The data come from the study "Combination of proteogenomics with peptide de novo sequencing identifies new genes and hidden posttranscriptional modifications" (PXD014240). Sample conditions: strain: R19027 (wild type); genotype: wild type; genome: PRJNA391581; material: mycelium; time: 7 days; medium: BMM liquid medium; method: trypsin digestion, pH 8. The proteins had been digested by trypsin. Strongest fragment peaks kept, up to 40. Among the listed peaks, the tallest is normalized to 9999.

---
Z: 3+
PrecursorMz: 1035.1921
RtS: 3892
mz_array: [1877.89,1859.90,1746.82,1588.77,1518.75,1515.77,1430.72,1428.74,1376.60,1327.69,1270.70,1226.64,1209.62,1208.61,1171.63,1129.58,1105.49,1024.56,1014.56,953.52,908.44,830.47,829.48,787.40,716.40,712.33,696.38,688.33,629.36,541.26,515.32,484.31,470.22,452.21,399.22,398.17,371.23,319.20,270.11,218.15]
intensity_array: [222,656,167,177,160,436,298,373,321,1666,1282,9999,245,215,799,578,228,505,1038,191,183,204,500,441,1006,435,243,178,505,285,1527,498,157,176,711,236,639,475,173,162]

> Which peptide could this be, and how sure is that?
IKELPN[Deamidated]GTVAFVC[Carbamidomethyl]SASTTPDGQLSNPVTAK
How sure: probable, 95%

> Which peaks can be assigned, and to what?
y2 218.15, int. PN[Deamidated]G 270.11, y3 319.20, b3 371.23, int. PDGQ 398.17, int. PN[Deamidated]GTV 470.22, b4 484.31, y5 515.32, y6 629.36, b6 696.38, y7 716.40, y8 829.48, y18-H2O++ 908.44, b9 953.52, y10 1014.56, b10 1024.56, y11 1129.58, b11 1171.63, y12-H2O 1208.61, y12-NH3 1209.62, y12 1226.64, b12 1270.70, y13 1327.69, y14 1428.74, b13 1430.72, y15 1515.77, b15 1588.77, b18-H2O 1859.90

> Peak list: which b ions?
b3, b4, b6, b9, b10, b11, b12, b13 and b15.

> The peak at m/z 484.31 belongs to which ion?
m/z 484.31, ion b4, the first 4 residues (IKEL), charge 1+.

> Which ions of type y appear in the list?
y2, y3, y5, y6, y7, y8, y10, y11, y12, y13, y14 and y15.